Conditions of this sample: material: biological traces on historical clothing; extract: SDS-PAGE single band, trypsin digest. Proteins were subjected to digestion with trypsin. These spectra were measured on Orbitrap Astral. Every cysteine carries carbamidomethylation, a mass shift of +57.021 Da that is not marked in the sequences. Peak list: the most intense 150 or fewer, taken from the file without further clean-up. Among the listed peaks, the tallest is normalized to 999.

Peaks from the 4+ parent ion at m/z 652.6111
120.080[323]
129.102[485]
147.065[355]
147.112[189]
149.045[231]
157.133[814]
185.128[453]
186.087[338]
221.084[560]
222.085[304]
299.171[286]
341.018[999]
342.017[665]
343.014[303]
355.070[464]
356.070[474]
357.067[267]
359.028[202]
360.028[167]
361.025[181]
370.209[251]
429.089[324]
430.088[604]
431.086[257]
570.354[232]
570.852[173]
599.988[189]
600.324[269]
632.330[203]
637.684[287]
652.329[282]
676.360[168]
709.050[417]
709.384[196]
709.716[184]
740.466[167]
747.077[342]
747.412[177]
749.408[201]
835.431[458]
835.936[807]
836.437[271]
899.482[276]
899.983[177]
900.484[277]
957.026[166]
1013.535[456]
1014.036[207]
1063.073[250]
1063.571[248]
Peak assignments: 570.354 [y10++] | 749.408 [y13++ +NED] | 835.431 [y15++ +GD] | 899.482 [y16++ +K] | 599.988 [y16+++] | 637.684 [y17+++ +L] | 1013.535 [y18++ +D] | 1063.073 [y19++ +V] | 709.050 [y19+++] | 185.128 [b2 +AL] | 299.171 [b3 +N] | 370.209 [b4 +A] | 157.133 [a2] | 570.852 [y10++ isotope] | 600.324 [y16+++ isotope] | 709.384 [y19+++ isotope] | 709.716 [y19+++ 2nd isotope] | 835.936 [y15++ isotope] | 836.437 [y15++ 2nd isotope] | 899.983 [y16++ isotope] | 900.484 [y16++ 2nd isotope] | 1014.036 [y18++ isotope] | 1063.571 [y19++ isotope]
Proposed peptide: ALNAIVDLKGDNEDQNVGIALLRR
Match confidence: good
Other contenders: none found
Formula: C111H191N35O37 | Theoretical neutral mass: 2606.4140 Da | Precursor mass error: +0.5 ppm | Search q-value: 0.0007 | Precursor neutral mass: 2606.415 Da | Residues the ladder does not order: A1-L2, G10-D11, N12-D14, Q15-R24